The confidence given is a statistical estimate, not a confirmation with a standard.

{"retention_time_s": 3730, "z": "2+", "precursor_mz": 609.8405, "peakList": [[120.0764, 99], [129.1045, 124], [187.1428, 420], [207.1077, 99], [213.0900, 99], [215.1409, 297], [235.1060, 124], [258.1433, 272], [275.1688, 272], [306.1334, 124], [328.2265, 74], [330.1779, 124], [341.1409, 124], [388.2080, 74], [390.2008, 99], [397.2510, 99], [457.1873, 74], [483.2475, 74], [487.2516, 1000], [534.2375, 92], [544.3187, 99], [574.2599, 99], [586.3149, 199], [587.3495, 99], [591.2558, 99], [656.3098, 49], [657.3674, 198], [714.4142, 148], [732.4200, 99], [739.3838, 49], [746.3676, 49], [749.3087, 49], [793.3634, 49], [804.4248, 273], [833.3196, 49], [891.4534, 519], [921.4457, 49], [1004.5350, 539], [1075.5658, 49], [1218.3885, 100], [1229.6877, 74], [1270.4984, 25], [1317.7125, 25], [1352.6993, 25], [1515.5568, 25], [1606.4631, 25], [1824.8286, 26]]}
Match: TILSFAVPDQK
Confidence: confident, 99%
PTMs: none
Chemical formula: C56H91N13O17
Precursor mass error: +0.7 ppm
Bond coverage: 8 of 10
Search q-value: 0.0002
Neutral mass: 1217.666 Da
Stretches of unproven order: T1-I2, Q10-K11
Peak labels: 275.1688 (y2), 390.2008 (y3), 487.2516 (y4), 586.3149 (y5), 657.3674 (y6), 804.4248 (y7), 891.4534 (y8), 1004.5350 (y9), 215.1409 (b2), 328.2265 (b3), 732.4200 (b7), 258.1433 (y2-NH3), 397.2510 (b4-H2O), 544.3187 (b5-H2O), 714.4142 (b7-H2O), 187.1428 (a2), 235.1060 (internal SF)

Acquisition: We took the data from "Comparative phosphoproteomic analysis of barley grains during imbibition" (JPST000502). The enzyme used for digestion was trypsin. MS used: TripleTOF 5600.